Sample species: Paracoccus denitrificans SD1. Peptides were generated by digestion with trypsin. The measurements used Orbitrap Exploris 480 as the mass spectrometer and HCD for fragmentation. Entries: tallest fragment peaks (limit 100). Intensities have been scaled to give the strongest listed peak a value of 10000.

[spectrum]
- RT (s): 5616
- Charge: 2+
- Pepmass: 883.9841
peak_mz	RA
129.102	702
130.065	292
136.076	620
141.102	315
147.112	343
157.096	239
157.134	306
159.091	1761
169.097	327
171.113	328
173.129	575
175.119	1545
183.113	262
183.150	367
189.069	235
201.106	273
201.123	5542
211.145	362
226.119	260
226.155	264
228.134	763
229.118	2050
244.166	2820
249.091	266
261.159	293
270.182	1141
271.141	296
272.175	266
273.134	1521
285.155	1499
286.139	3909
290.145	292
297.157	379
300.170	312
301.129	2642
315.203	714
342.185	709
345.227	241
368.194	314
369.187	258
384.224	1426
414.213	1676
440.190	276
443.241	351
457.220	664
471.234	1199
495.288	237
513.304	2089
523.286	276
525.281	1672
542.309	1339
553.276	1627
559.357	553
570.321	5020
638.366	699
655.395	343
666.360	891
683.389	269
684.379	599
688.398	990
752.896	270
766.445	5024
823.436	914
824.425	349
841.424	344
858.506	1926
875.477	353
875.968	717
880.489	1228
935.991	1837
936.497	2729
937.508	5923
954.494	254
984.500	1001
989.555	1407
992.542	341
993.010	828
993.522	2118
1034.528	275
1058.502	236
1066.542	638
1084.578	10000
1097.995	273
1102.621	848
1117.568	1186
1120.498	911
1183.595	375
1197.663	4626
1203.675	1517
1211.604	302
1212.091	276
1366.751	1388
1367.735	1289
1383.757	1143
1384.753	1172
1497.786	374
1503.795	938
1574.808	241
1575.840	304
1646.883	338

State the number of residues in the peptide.
17 residues.

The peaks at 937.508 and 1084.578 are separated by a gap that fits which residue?
The peaks are 147.070 apart, matching phenylalanine (F) with residue mass 147.068.

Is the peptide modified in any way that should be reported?
No modification to report.

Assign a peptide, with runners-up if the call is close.
VGINWIFGNPVGPTAPK
Certainty: 99%

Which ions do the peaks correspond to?
129.10 [a2], 141.10 [int(AP-CO)], 147.11 [y1], 157.10 [b2], 159.09 [Imm-W], 169.10 [int(AP)], 171.11 [int(GI)], 226.16 [y2-H2O], 228.13 [int(IN)], 244.17 [y2], 261.16 [int(IF)], 270.18 [b3], 272.18 [int(WI-CO)], 273.13 [int(NW-CO)], 285.16 [int(GIN)], 300.17 [int(WI)], 301.13 [int(NW)], 315.20 [y3], 368.19 [int(GNPV)], 384.22 [b4], 414.21 [int(INW)], 471.23 [int(GINW)], 495.29 [y5-H2O], 513.30 [y5], 523.29 [int(PVGPTA)], 553.28 [b5-NH3], 570.32 [y6], 655.40 [a6], 666.36 [b6-NH3], 683.39 [b6], 766.45 [y8], 875.48 [prec-NH3++], 880.49 [y9], 937.51 [y10], 984.50 [b9-NH3], 1084.58 [y11], 1497.79 [y14]
Probable second peptide in the scan: DLGMTM[+15.9949]NPQAAHYTLMGIETLGLR, 3+, precursor 883.77. Ions: 175.12 [y1], 229.12 [b2], 286.14 [b3], 345.23 [y3], 559.36 [y5], 688.40 [y6], 858.51 [y8], 1203.68 [y11], 1503.80 [y13]